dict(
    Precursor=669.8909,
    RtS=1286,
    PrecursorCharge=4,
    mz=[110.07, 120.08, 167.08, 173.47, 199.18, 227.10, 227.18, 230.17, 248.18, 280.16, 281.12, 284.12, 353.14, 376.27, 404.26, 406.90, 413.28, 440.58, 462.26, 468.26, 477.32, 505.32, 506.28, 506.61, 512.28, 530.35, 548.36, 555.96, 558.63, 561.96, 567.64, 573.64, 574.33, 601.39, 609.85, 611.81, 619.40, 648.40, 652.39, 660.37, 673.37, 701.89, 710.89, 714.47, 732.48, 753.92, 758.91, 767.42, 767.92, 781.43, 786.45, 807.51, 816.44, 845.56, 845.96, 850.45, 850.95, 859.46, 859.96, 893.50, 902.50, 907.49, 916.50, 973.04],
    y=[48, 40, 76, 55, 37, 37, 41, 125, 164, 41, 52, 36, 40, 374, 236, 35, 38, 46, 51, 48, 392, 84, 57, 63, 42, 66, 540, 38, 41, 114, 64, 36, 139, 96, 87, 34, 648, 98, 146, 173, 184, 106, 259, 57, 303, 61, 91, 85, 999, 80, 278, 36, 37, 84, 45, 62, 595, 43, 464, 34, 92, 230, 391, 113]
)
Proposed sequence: none found
Precursor neutral mass: 2675.534 Da

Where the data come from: The origin of the sample is Thermochaetoides thermophila. Experimental condition: strain: CGMCC 3.17990; material: mycelium; medium: CCM medium; time: 3 days growth; temperature: 30, 50 and 55 °C mixed in one TMT set; fraction: 5. Enzyme: trypsin. Mass spectrometer: Q Exactive Plus. Fragmentation method: HCD.